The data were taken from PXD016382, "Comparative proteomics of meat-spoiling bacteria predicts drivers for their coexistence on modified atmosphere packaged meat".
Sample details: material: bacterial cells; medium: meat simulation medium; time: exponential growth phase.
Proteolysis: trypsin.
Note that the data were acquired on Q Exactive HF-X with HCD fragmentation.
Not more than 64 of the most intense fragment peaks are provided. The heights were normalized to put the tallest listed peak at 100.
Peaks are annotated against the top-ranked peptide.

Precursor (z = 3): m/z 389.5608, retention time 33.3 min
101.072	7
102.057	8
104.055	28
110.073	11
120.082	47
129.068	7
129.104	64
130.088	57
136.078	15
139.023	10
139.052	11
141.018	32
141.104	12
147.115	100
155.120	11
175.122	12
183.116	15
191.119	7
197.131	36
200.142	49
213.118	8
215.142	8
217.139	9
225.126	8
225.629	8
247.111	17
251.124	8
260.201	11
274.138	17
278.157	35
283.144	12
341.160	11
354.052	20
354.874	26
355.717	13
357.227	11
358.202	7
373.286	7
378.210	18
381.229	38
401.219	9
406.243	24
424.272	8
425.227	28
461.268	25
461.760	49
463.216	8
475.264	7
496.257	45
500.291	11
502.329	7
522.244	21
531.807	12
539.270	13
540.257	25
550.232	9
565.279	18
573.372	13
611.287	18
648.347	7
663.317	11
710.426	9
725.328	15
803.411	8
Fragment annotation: 147.115 y1+; 260.201 y2+; 373.286 y3+; 502.329 y4+; 573.372 y5+; 710.426 y6+; 355.717 y6++; 406.243 y7++; 129.104 y1-H2O+; 130.088 y1-NH3+; 461.268 y8-H2O++; 461.760 y8-NH3++; 200.142 a2+; 101.072 imm Q; 102.057 imm E; 110.073 imm H
Best match: NIQTHAELIK
Certainty: near certain, 99%
Modified residues: none; Chemical formula: C51H87N15O16; Mass error: +12.9 ppm; Share of listed intensity explained: 37%; Bonds covered: 7 of 9; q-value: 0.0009; Residues whose order the peaks leave open: N1-Q3